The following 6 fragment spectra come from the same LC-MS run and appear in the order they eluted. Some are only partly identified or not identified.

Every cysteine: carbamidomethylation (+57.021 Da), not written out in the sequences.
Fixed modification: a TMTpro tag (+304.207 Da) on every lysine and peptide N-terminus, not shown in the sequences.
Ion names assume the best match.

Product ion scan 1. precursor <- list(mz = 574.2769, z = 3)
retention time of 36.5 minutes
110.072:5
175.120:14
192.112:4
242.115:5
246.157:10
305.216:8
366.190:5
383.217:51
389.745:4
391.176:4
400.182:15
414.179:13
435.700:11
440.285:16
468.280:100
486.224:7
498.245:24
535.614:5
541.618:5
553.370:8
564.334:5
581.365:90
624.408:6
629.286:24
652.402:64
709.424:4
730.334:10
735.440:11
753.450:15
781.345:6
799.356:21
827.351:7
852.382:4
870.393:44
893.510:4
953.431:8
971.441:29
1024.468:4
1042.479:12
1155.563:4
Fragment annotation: 175.120 [y(1)], 246.157 [y(2)], 383.217 [y(3)], 192.112 [y(3)^2], 498.245 [y(4)], 629.286 [y(5)], 730.334 [y(6)], 468.280 [b(1)], 581.365 [b(2)], 652.402 [b(3)], 753.450 [b(4)], 366.190 [y(3)-NH3], 799.356 [y(7)-H3PO4], 400.182 [y(7)-H3PO4^2], 870.393 [y(8)-H3PO4], 435.700 [y(8)-H3PO4^2], 971.441 [y(9)-H3PO4], 486.224 [y(9)-H3PO4^2], 1042.479 [y(10)-H3PO4], 1155.563 [y(11)-H3PO4], 735.440 [b(4)-H2O], 893.510 [b(6)-H3PO4], 440.285 [a(1)], 553.370 [a(2)], 624.408 [a(3)], 541.618 [parent-H3PO4^3], 110.072 [H immonium], 305.216 [cleaved tag]
Candidates, best first: {"YLATAS(ph)TMDHAR": "almost certain"}
Mods: phosphorylation on S6
Chemical formula: C64[13C]7H115N18[15N]2O25PS
Calculated monoisotopic mass: 1719.7976 Da
Share of listed intensity explained: 90%
Backbone bonds with an ion: 10 of 11
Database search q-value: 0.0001
Source protein: Myelin basic protein (Mbp, P04370)

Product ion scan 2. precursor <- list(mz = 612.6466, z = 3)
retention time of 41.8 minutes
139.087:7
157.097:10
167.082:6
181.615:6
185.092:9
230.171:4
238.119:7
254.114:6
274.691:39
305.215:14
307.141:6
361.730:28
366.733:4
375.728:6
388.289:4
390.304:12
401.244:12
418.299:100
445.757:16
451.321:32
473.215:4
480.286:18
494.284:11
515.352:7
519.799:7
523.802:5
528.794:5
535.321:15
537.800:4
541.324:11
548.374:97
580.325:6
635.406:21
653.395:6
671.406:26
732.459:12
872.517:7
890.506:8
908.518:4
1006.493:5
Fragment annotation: 451.321 [y(1)], 548.374 [y(2)], 274.691 [y(2)^2], 635.406 [y(3)], 732.459 [y(4)], 366.733 [y(4)^2], 418.299 [b(1)], 515.352 [b(2)], 401.244 [y(5)-H3PO4^2], 872.517 [y(6)-H3PO4], 671.406 [b(4)-H3PO4], 1006.493 [b(7)-H3PO4], 390.304 [a(1)], 157.097 [PS-CO internal], 167.082 [PS-H2O internal], 185.092 [PS internal], 305.215 [cleaved tag]
Candidates, best first: {"LPSS(ph)PAS(ph)PSPK": "highly likely", "LPS(ph)SPAS(ph)PSPK": "less likely"}
Mods: phosphorylation on S4 and phosphorylation on S7
Chemical formula: C63[13C]14H130N14[15N]4O28P2
Calculated monoisotopic mass: 1834.9128 Da
Share of listed intensity explained: 68%
Backbone bonds with an ion: 6 of 10
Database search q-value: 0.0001
Source protein: Band 4.1-like protein 1 (Epb41l1, Q9Z2H5)

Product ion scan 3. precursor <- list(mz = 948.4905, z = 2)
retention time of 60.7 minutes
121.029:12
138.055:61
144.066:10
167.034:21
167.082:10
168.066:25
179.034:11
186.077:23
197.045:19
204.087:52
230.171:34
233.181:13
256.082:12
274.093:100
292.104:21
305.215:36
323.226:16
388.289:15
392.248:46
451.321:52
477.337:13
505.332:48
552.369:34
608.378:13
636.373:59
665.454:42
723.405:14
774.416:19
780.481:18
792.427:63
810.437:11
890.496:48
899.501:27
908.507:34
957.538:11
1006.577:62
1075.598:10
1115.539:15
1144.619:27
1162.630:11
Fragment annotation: 451.321 [y(1)], 552.369 [y(2)], 665.454 [y(3)], 780.481 [y(4)], 1006.577 [y(6)], 392.248 [b(1)], 505.332 [b(2)], 636.373 [b(3)], 723.405 [b(4)], 1075.598 [y(7)-H3PO4], 1162.630 [y(8)-H3PO4], 792.427 [b(5)-H3PO4], 477.337 [a(2)], 608.378 [a(3)], 899.501 [parent-H3PO4^2], 305.215 [cleaved tag]
Candidates, best first: {"SLMSS(ph)PEDLTK": "almost certain"}
Mods: phosphorylation on S5
Chemical formula: C66[13C]14H137N14[15N]4O29PS
Calculated monoisotopic mass: 1894.9608 Da
Share of listed intensity explained: 47%
Backbone bonds with an ion: 9 of 10
Source protein: Microtubule-associated protein 1B (Map1b, P14873)

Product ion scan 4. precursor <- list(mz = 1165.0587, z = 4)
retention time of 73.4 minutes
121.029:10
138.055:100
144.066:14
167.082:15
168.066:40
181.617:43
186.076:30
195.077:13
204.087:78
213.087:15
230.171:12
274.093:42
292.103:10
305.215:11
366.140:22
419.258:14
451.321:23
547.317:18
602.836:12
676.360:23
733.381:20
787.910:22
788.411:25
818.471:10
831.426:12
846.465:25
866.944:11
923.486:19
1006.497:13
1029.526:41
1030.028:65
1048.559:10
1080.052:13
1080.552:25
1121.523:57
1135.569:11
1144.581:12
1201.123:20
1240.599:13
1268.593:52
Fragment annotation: 451.321 [y(1)], 1048.559 [y(7)], 602.836 [y(8)^2], 787.910 [y(12)^2], 831.426 [y(13)^2], 866.944 [y(14)^2], 923.486 [y(15)^2], 1029.526 [y(17)^2], 1080.052 [y(18)^2], 419.258 [b(1)], 547.317 [b(2)], 676.360 [b(3)], 733.381 [b(4)], 846.465 [b(5)], 1006.497 [b(6)], 1121.523 [b(7)], 1268.593 [b(8)], 1135.569 [y(19)-NH3^2], 818.471 [a(5)], 1240.599 [a(8)], 305.215 [cleaved tag], 788.411 [y(12)^2+i], 1030.028 [y(17)^2+i], 1080.552 [y(18)^2+i]
Candidates, best first: {"NQEGLCDFPS(ph)PENSQGILQTPDIASPSADRPEGEGQK": "about even", "NQEGLCDFPSPENS(ph)QGILQTPDIASPSADRPEGEGQK": "less likely", "NQEGLCDFPSPENSQGILQT(ph)PDIASPSADRPEGEGQK": "less likely"}
Source protein: G protein-regulated inducer of neurite outgrowth 3 (Gprin3, Q8BWS5)

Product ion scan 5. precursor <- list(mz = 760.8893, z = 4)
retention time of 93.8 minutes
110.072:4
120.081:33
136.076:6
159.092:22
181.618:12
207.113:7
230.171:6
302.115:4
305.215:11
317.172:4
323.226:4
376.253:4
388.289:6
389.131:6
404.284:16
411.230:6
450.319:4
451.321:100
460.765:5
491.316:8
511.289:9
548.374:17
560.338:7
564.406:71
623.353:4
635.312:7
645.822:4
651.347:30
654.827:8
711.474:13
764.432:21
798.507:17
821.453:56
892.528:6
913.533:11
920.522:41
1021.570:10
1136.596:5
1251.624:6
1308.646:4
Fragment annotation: 451.321 [y(1)], 564.406 [y(2)], 711.474 [y(3)], 798.507 [y(4)], 913.533 [y(5)], 404.284 [b(1)], 491.316 [b(2)], 651.347 [b(3)], 764.432 [b(4)], 821.453 [b(5)], 920.522 [b(6)], 1021.570 [b(7)], 1136.596 [b(8)], 1251.624 [b(9)], 1308.646 [b(10)], 623.353 [a(3)], 892.528 [a(6)], 302.115 [WD internal], 389.131 [TDDG internal], 120.081 [F immonium], 159.092 [W immonium], 305.215 [cleaved tag]
Candidates, best first: {"VSCLGVTDDGM(ox)AVATGSWDSFLK": "almost certain"}
Mods: oxidation on M11
Chemical formula: C120[13C]14H212N28[15N]4O43S2
Calculated monoisotopic mass: 3039.5179 Da
Share of listed intensity explained: 80%
Backbone bonds with an ion: 15 of 22
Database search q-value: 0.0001

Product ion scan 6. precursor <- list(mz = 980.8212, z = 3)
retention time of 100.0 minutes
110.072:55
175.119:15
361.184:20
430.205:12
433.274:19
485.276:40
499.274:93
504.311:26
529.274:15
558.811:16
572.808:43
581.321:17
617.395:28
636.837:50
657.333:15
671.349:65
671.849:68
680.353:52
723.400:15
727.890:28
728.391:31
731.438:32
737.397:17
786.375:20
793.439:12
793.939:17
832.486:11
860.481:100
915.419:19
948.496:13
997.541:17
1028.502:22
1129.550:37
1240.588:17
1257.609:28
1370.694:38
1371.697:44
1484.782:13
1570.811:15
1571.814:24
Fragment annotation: 175.119 [y(1)], 361.184 [y(3)], 433.274 [b(1)], 504.311 [b(2)], 617.395 [b(3)], 731.438 [b(4)], 860.481 [b(5)], 997.541 [b(6)], 499.274 [b(6)^2], 572.808 [b(7)^2], 636.837 [b(8)^2], 680.353 [b(9)^2], 793.439 [b(11)^2], 430.205 [y(4)-H3PO4], 529.274 [y(5)-H3PO4], 657.333 [y(6)-H3PO4], 786.375 [y(7)-H3PO4], 915.419 [y(8)-H3PO4], 1028.502 [y(9)-H3PO4], 1129.550 [y(10)-H3PO4], 1257.609 [y(11)-H3PO4], 1370.694 [y(12)-H3PO4], 1570.811 [y(14)-H3PO4], 671.349 [b(9)-H2O^2], 727.890 [b(10)-H2O^2], 832.486 [a(5)], 110.072 [H immonium], 671.849 [b(9)-H2O^2+i], 728.391 [b(10)-H2O^2+i], 793.939 [b(11)^2+i], 1371.697 [y(12)-H3PO4+i], 1571.814 [y(14)-H3PO4+i]
Candidates, best first: {"QALNEHFQSILQTLEEQVS(ph)GER": "almost certain"}
Mods: phosphorylation on S19
Chemical formula: C117[13C]7H200N33[15N]2O45P
Calculated monoisotopic mass: 2939.4351 Da
Share of listed intensity explained: 88%
Backbone bonds with an ion: 12 of 21
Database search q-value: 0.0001
Source protein: Amyloid beta precursor like protein 1 (Aplp1, Q03157)

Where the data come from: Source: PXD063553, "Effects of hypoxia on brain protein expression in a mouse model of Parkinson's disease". The sample is from Mus musculus. Recorded for this sample: strain: C57BL/6J; material: substantia nigra; extract: phosphopeptide enrichment (Fe-NTA); method: TMTpro multiplex, Orbitrap LC-MS/MS; mixed conditions: alpha-synuclein monomer or preformed fibril injection, normoxia (21% oxygen) or hypoxia (11% oxygen). The digestion used trypsin. The spectra were recorded with HCD fragmentation.